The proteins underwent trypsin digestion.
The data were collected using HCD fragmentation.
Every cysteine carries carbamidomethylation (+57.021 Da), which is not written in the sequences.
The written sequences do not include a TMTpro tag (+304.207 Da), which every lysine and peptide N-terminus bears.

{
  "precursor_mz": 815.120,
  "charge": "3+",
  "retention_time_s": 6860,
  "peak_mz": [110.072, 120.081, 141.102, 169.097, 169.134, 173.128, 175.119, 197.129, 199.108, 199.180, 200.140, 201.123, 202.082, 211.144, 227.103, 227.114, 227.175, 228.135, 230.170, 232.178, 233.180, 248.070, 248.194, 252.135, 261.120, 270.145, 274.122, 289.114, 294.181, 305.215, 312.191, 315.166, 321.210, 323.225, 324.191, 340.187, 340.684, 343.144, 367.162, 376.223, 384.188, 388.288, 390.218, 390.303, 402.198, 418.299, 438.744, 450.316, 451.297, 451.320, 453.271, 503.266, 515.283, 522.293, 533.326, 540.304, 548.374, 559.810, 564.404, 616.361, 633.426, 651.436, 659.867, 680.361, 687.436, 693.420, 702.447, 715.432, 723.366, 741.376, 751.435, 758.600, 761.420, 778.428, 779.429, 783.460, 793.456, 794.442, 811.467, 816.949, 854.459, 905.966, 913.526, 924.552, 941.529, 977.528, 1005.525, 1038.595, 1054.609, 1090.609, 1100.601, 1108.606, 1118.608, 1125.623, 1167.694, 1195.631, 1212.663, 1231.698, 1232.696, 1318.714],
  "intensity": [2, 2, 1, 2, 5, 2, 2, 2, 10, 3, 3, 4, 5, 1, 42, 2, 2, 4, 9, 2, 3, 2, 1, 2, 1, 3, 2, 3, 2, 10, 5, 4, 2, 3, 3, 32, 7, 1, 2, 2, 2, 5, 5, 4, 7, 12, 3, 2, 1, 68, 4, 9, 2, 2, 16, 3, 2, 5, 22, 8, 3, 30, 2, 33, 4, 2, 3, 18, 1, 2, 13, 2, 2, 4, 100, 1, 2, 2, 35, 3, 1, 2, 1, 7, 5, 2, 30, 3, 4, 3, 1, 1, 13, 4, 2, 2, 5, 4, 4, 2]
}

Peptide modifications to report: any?
Yes, report oxidation on M3.

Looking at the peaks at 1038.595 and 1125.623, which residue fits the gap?
Observed difference: 87.028. Matching residue: serine (S). Residue mass: 87.032.

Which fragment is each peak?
[(451.320, "y(1)+"), (564.404, "y(2)+"), (651.436, "y(3)+"), (811.467, "y(4)+"), (924.552, "y(5)+"), (1038.595, "y(6)+"), (1125.623, "y(7)+"), (1212.663, "y(8)+"), (418.299, "b(1)+"), (533.326, "b(2)+"), (680.361, "b(3)+"), (779.429, "b(4)+"), (1005.525, "b(6)+"), (1118.608, "b(7)+"), (1231.698, "b(8)+"), (1318.714, "b(9)+"), (633.426, "y(3)-H2O+"), (793.456, "y(4)-H2O+"), (794.442, "y(4)-NH3+"), (1108.606, "y(7)-NH3+"), (1195.631, "y(8)-NH3+"), (616.361, "b(3)-CH4SO+"), (715.432, "b(4)-CH4SO+"), (761.420, "b(4)-H2O+"), (941.529, "b(6)-CH4SO+"), (1054.609, "b(7)-CH4SO+"), (1100.601, "b(7)-H2O+"), (1167.694, "b(8)-CH4SO+"), (390.303, "a(1)+"), (751.435, "a(4)+"), (977.528, "a(6)+"), (1090.609, "a(7)+"), (169.134, "internal VP-CO"), (173.128, "internal LS-CO"), (197.129, "internal VP"), (199.108, "internal PE-CO"), (199.180, "internal LL-CO"), (200.140, "internal NL-CO"), (201.123, "internal LS"), (202.082, "internal SN"), (227.103, "internal PE"), (227.175, "internal LL"), (228.135, "internal NL"), (248.070, "internal CS"), (274.122, "internal LC"), (289.114, "internal SSN"), (315.166, "internal SNL"), (340.187, "internal PEL"), (402.198, "internal LSSN"), (453.271, "internal PELL"), (540.304, "internal PELLS"), (305.215, "whole tag"), (1232.696, "b(8)+ iso1")]

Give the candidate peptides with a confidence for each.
{"IDM[Oxidation]VPELLSSNLCSLK": "99%"}

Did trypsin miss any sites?
None were missed.

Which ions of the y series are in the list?
y1, y2, y3, y4, y5, y6, y7 and y8.